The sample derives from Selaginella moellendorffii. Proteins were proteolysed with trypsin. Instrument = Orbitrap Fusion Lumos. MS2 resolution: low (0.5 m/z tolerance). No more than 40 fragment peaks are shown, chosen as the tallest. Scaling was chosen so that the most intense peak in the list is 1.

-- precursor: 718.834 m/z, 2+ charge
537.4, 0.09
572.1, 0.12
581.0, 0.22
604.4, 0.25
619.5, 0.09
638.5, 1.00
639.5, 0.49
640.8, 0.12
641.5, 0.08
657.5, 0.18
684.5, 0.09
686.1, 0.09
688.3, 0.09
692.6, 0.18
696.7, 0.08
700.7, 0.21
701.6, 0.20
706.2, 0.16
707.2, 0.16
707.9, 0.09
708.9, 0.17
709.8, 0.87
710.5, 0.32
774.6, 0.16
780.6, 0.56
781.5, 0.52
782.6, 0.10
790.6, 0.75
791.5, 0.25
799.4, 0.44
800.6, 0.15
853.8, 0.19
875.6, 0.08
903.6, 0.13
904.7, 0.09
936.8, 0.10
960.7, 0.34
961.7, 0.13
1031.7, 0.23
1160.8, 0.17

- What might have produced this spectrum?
  FEEAGIWYEHR - very high

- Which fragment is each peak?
  709.8 precursor-H2O++; 790.6 y5+; 960.7 y7+; 604.4 y4+; 791.5 y5+ iso1; 1031.7 y8+; 581.0 y9++; 1160.8 y9+; 903.6 y6+; 961.7 y7+ iso1; 904.7 y6+ iso1; 619.5 a6+

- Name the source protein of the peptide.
  Isocitrate dehydrogenase [NADP] (SELMODRAFT_268459, D8SDL9), residues 240 to 250 (shared; other genes: 3).

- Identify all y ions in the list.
  y4, y5, y6, y7, y8 and y9.